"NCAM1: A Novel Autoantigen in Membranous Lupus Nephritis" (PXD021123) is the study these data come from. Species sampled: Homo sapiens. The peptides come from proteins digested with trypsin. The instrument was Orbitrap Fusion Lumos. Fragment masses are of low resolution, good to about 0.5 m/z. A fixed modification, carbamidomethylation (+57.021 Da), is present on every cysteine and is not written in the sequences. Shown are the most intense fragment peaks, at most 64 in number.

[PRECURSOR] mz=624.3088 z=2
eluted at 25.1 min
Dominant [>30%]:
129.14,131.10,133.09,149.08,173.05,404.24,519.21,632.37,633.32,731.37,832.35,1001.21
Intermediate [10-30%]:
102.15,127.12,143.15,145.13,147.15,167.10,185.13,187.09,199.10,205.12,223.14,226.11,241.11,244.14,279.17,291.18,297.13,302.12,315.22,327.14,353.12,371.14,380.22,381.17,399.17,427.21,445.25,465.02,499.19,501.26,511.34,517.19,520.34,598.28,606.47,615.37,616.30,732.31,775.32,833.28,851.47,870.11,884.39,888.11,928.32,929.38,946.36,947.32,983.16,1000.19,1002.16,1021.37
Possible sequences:
#1 GDENTVIDLGSK (prob. 0.99)
Modified residues: none
Chemical formula: C51H86N14O22
Explained intensity: 49%
Bonds covered: 9 of 11
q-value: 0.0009
Protein: Fibrinogen-like protein 1 (FGL1, Q08830)
Position in protein: 66-77
Species: Homo sapiens
Measured neutral mass: 1246.603 Da
Order not shown by the fragments: G1-D2, G10-S11
Peak assignments:
  129.14 y1-H2O
  147.15 y1
  173.05 b2
  291.18 y3
  302.12 b3
  399.17 b4-NH3
  404.24 y4
  499.19 b5-H2O
  501.26 y5-H2O
  517.19 b5
  519.21 y5
  520.34 y5 isotope
  598.28 b6-H2O
  615.37 p-H2O 2+
  632.37 y6
  633.32 y6 isotope
  731.37 y7
  732.31 y7 isotope
  832.35 y8
  833.28 y8 isotope
  929.38 a9 or y9-NH3
  946.36 y9
  947.32 y9 isotope